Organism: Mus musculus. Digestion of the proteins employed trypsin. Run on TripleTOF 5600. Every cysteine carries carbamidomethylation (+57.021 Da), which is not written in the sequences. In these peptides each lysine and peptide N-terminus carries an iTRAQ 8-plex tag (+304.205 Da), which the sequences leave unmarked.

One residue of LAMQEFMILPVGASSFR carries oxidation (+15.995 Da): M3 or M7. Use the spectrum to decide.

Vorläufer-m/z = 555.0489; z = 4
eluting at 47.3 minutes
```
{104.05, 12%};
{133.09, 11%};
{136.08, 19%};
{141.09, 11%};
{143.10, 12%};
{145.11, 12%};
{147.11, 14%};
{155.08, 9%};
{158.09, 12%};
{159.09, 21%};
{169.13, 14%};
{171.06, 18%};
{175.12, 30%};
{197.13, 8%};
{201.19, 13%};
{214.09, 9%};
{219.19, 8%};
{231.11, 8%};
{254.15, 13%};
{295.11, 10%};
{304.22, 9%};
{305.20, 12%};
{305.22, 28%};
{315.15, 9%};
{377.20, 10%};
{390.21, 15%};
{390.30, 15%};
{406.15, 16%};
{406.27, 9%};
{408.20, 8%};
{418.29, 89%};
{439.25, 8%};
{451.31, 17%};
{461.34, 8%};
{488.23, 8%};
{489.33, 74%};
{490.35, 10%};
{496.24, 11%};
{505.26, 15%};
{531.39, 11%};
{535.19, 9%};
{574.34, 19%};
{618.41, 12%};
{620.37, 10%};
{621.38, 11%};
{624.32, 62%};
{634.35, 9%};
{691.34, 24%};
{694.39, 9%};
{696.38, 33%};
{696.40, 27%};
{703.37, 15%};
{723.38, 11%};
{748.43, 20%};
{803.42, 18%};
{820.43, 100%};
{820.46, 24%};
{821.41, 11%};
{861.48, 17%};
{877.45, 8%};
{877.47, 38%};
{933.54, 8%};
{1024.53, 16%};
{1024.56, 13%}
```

M7 is the site: LAMQEFM[Oxidation]ILPVGASSFR. ion(s): b4 at 748.43, b5 at 877.47 and b6 at 1024.53 | fits: M7 | does not fit: M3.

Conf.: near certain, 99%
Peak assignments:
- Imm-M, 104.05
- y1-NH3, 158.09
- PV-CO internal, 169.13
- y1, 175.12
- PV internal, 197.13
- a1, 390.30
- b1, 418.29
- a2, 461.34
- b2, 489.33
- y4, 496.24
- b3, 620.37
- y6, 624.32
- y7, 723.38
- b4, 748.43
- y8-NH3, 803.42
- y8, 820.43
- b5, 877.47
- b6, 1024.53